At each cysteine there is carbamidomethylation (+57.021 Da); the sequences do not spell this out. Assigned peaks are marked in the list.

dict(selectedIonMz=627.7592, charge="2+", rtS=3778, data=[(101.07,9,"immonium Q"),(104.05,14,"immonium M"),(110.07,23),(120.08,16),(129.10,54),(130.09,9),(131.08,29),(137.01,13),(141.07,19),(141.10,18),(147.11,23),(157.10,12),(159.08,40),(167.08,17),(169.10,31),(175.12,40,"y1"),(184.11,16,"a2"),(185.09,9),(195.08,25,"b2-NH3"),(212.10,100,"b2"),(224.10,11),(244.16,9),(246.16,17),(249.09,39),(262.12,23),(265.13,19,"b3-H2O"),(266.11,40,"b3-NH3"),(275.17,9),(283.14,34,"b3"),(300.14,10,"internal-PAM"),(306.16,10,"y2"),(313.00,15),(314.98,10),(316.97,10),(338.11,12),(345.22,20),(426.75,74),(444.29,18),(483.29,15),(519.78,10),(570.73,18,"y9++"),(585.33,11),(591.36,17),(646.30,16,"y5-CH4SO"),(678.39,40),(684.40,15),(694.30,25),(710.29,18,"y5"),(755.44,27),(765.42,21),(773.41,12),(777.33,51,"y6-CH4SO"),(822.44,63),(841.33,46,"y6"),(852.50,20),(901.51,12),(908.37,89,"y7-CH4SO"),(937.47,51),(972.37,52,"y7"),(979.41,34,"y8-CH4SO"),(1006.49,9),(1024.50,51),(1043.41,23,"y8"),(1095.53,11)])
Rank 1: NPAMMQEM[Oxidation]MR - weak, 45% / NPAMM[Oxidation]QEMMR - weak, 45% / NPAMMQEMM[Oxidation]R - very weak, 5%
Precursor neutral mass: 1253.504 Da

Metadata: Species in the dataset: Macaca mulatta and Rattus norvegicus. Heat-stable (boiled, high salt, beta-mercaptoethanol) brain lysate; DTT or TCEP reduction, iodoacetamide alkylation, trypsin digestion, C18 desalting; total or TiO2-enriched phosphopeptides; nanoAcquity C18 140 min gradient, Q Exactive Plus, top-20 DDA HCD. Protein cleavage by trypsin.